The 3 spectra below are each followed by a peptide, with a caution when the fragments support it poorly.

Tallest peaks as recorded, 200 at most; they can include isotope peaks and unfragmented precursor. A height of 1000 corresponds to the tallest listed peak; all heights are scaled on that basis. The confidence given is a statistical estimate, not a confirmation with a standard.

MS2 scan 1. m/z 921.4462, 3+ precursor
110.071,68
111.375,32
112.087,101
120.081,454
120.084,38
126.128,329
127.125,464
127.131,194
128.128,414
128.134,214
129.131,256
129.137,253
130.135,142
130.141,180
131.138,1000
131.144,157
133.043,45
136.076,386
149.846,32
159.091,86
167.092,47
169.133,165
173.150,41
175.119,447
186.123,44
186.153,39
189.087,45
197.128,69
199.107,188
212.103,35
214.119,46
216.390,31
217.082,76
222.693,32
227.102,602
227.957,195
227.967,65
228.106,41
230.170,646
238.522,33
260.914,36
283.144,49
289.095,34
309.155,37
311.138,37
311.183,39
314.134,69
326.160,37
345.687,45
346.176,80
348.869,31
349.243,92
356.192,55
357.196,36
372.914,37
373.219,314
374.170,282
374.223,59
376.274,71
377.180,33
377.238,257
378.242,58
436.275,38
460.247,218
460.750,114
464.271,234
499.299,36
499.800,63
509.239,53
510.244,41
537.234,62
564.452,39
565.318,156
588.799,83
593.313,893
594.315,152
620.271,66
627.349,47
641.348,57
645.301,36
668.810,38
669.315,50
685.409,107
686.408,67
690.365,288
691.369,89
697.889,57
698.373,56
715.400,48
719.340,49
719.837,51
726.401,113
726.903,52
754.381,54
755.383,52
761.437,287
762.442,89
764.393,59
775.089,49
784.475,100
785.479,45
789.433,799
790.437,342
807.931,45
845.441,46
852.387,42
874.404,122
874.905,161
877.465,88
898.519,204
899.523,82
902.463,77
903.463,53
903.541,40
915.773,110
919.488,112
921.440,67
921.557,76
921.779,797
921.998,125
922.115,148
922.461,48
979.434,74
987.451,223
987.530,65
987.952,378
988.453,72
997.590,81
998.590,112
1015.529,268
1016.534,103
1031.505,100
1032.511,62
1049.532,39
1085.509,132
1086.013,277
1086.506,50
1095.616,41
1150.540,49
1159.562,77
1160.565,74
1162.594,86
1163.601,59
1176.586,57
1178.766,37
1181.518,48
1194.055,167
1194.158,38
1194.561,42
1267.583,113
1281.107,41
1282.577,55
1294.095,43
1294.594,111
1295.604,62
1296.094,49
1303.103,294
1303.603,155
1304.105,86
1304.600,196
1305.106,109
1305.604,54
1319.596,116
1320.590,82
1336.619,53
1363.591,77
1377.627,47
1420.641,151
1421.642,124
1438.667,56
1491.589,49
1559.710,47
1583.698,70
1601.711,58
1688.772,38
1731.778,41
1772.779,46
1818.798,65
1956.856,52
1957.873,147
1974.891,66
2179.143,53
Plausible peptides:
* [+229.1629]-FSEPVPEFYTC[+57.0215]GAEGFWRPTR, 99%
Cleavages seen: 14 of 20
Observed mass: 2761.317 Da
Order not fixed by the main ion series: P6-E7, G12-E14, G15-F16, W17-R18, P19-T20
Fragment annotation:
imm(R-17)	112.087
imm(F)	120.081
reporter	126.128
reporter	127.125
reporter	127.131
reporter	128.128
reporter	128.134
reporter	129.131
reporter	129.137
reporter	130.135
reporter	130.141
reporter	131.138
reporter	131.144
imm(C(cam))	133.043
imm(Y)	136.076
imm(W)	159.091
internal-PV-28	169.133
y1	175.119
internal-SE-28	189.087
internal-PV	197.128
internal-PT	199.107
internal-SE	217.082
internal-EP	227.102
internal-EP 13C	228.106
intact tag	230.170
internal-FY-28	283.144
internal-C[+57.0215]GA	289.095
internal-FY	311.138
internal-SEP	314.134
a1	349.243
y3-17	356.192
y3	373.219
internal-PEF	374.170
y3 13C	374.223
b1	377.238
b1 13C	378.242
a2	436.275
y7^2	460.247
y7^2 13C	460.750
b2	464.271
internal-PEFY	537.234
a3	565.318
y10^2	588.799
b3	593.313
b3 13C	594.315
y11^2	668.810
y11^2 13C	669.315
b4	690.365
b4 13C	691.369
y5-17	698.373
y5	715.400
y12^2	719.340
y12^2 13C	719.837
a5	761.437
a5 13C	762.442
b5	789.433
b5 13C	790.437
y6-17	845.441
y14^2	874.404
y14^2 13C	874.905
y7-17	902.463
y7-17 13C	903.463
precursor-17^3	915.773
y7	919.488
precursor^3	921.440
y16^2	987.451
a7	987.530
y16^2 13C	987.952
y16^2 13C2	988.453
b7	1015.529
b7 13C	1016.534
y8-17	1031.505
y8-17 13C	1032.511
y18^2	1085.509
y18^2 13C	1086.013
y18^2 13C2	1086.506
y10-17	1159.562
y10-17 13C	1160.565
b8	1162.594
b8 13C	1163.601
y10	1176.586
y11-17	1319.596
y11-17 13C	1320.590
y11	1336.619
y12-17	1420.641
y12-17 13C	1421.642
y13-17	1583.698
y16-17	1956.856

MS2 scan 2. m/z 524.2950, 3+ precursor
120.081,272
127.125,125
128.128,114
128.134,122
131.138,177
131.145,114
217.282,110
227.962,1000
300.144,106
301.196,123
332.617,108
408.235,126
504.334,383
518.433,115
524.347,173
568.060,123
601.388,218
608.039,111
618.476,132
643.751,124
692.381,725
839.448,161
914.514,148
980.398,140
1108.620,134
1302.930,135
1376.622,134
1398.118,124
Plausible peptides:
* [+229.1629]-LSFDFMPGAK[+229.1629], 90%
Cleavages seen: 4 of 9
From protein: Protein mesh (mesh, Q0KHY3)
Protein's organism: Drosophila melanogaster
Observed mass: 1569.863 Da
Order not fixed by the main ion series: L1-D4, G8-K10
Fragment annotation:
imm(F)	120.081
reporter	127.125
reporter	128.128
reporter	128.134
reporter	131.138
reporter	131.145
y4^2	301.196
y3	504.334
y4	601.388
b4	692.381
b5	839.448

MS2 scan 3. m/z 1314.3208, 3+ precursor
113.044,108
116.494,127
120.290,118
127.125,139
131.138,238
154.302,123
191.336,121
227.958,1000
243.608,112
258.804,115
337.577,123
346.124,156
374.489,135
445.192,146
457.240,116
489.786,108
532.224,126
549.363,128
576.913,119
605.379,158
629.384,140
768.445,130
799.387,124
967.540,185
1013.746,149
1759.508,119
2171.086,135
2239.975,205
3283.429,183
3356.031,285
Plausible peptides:
* [+42.0106]-SSEVSSDNPIYGPFFGVM[+15.9949]GAASAIIFSALGAAYGTAK[+229.1629], 60%
Observed mass: 3939.941 Da
Fragment annotation:
reporter	127.125
reporter	131.138
b3	346.124
b4	445.192
b5	532.224
y4	605.379
y5	768.445
y8	967.540

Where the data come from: The sample was obtained from Drosophila melanogaster. Conditions of this sample: material: embryos; time: 18-24 h after egg laying; extract: anti-HA immunoprecipitation; mixed conditions: BRWD3-HA IP and Oregon-R control IP, 3 replicates each. Digestion: trypsin. The mass spectrometer used was Orbitrap Fusion, with HCD as the fragmentation method.